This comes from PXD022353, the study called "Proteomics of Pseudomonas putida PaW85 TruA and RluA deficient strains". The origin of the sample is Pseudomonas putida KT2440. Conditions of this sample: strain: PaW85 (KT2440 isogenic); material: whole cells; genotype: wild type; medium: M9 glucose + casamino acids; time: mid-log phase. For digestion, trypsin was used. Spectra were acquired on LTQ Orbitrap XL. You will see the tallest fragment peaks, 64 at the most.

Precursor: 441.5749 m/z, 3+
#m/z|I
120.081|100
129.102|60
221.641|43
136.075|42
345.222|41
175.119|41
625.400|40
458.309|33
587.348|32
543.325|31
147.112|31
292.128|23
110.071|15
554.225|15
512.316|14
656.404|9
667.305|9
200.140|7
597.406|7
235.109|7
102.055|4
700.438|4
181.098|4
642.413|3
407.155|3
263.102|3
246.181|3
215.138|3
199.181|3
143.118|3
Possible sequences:
  FDYQILTPGLR (75%)
  FDYQLLTPGLR (25%)
Mass alone cannot separate the I and L versions.
Ions assigned for the first candidate: y1 (175.12), y3 (345.22), y4++ (221.64), y5 (543.33), y6 (656.40), b2 (263.10), b4 (554.23), b5 (667.31), a2 (235.11), int(LT) (215.14), int(YQ) (292.13), int(DYQ) (407.16), immonium F (120.08), immonium Y (136.08)
Probably mixed in: LRELILELAVR (3+), giving y4 (458.31), b4 (512.32), y5 (587.35), b5 (625.40), y6 (700.44)